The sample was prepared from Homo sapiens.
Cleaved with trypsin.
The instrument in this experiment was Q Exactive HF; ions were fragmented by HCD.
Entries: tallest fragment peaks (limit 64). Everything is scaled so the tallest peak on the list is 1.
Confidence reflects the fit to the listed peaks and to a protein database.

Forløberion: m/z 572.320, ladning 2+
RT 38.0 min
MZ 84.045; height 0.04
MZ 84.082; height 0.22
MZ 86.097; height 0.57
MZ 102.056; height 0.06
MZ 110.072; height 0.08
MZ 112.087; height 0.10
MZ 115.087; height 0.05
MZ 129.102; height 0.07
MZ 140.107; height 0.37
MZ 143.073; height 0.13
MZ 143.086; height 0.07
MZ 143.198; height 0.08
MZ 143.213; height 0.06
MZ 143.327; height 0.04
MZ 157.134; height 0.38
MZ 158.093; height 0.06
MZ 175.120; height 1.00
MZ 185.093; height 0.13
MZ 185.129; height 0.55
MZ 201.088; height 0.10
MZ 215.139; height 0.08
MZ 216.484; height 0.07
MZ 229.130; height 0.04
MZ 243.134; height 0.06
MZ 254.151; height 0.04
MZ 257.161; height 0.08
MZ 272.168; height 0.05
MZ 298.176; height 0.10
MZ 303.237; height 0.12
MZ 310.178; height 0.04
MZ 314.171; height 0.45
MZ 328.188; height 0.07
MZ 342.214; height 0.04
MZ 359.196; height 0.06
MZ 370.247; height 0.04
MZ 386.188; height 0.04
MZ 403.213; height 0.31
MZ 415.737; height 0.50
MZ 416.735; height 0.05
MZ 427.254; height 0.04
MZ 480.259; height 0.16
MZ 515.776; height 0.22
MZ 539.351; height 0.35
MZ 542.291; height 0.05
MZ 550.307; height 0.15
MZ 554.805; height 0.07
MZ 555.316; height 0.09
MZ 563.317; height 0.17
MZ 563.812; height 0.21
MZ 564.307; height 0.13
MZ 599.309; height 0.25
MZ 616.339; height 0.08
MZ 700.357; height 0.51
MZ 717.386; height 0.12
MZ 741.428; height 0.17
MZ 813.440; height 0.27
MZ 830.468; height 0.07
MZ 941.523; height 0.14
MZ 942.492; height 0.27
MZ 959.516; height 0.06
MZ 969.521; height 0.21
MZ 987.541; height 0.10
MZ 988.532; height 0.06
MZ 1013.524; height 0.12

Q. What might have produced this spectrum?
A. LAELTGRPMR
Confidence: very high

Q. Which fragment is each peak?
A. 84.05 is imm E-H2O | 86.10 is imm L/I | 102.06 is imm E | 112.09 is imm R-NH3 | 157.13 is a2 | 158.09 is y1-NH3 | 175.12 is y1 | 185.13 is b2 | 201.09 is int. AE | 215.14 is int. LT | 243.13 is int. EL | 314.17 is b3 | 359.20 is y6 2+ | 386.19 is y3-NH3 | 403.21 is y3 | 415.74 is y7 2+ | 427.25 is b4 | 480.26 is y8 2+ | 515.78 is y9 2+ | 542.29 is y4-NH3 | 563.32 is precursor-H2O 2+ | 563.81 is precursor-NH3 2+ | 599.31 is y5-NH3 | 616.34 is y5 | 700.36 is y6-NH3 | 717.39 is y6 | 741.43 is b7 | 813.44 is y7-NH3 | 830.47 is y7 | 941.52 is a9 | 942.49 is y8-NH3 | 959.52 is y8 | 969.52 is b9 | 1013.52 is y9-NH3

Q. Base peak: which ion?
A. The ion y1 accounts for m/z 175.120: the last residue (R), charge 1+.